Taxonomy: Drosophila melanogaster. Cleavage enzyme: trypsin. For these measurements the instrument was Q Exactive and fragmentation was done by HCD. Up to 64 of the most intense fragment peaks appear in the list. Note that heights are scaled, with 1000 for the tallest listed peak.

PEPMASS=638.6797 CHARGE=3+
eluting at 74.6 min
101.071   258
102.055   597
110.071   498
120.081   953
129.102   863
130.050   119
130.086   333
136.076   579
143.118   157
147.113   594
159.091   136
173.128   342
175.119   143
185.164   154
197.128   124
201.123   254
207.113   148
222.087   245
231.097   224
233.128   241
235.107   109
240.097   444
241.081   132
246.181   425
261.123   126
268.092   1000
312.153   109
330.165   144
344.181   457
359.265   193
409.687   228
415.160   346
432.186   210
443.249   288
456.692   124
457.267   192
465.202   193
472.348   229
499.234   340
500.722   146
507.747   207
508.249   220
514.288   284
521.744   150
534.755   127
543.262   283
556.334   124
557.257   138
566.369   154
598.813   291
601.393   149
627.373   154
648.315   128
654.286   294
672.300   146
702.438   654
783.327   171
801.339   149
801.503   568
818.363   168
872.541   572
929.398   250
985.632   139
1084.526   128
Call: unidentified
Precursor neutral mass: 1913.017 Da